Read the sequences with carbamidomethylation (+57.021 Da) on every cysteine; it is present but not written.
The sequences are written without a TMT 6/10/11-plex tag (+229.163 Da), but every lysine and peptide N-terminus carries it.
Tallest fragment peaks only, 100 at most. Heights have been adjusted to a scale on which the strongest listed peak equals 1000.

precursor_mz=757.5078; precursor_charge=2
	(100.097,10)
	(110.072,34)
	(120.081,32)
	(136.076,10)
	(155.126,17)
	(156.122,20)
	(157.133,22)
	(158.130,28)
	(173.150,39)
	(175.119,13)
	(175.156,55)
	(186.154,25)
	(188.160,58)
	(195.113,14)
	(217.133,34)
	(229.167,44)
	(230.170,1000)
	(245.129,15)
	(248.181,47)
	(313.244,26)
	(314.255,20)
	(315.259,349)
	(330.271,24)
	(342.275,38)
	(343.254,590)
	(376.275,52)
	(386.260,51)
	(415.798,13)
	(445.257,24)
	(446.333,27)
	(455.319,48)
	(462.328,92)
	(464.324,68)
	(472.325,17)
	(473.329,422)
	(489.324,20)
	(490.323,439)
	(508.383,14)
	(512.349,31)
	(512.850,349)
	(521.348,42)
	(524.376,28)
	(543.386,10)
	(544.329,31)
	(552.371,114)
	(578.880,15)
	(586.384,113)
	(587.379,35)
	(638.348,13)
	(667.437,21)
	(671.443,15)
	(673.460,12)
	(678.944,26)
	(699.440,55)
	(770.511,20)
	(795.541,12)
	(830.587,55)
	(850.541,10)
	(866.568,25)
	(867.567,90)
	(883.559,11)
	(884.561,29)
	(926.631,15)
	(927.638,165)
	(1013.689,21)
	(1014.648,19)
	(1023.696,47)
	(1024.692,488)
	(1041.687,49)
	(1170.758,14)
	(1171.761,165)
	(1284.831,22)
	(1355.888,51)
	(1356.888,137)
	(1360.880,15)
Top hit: ILNKNPK (leaning, 75%); else anything else (doubtful, 25%)
Neutral mass: 1513.001 Da
Annotated peaks:
- 376.275: y1
- 473.329: y2
- 587.379: y3
- 1171.761: y6
- 586.384: y6^2
- 343.254: b1
- 927.638: b4
- 464.324: b4^2
- 1041.687: b5
- 521.348: b5^2
- 552.371: b3-H2O
- 455.319: b4-H2O^2
- 512.349: b5-H2O^2
- 315.259: a1
- 1013.689: a5
- 699.440: int LNKN
- 230.170: tag ion

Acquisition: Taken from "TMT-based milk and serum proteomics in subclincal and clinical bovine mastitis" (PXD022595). Organism(s): Bos taurus. BCA protein assay; 35 µg protein reduced (DTT), alkylated (IAA), acetone-precipitated, trypsin-digested; TMT sixplex labelling with pooled internal standard; DDA LC-MS/MS on Q Exactive. Conditions of this sample: material: serum. Digest: trypsin. Run on Q Exactive.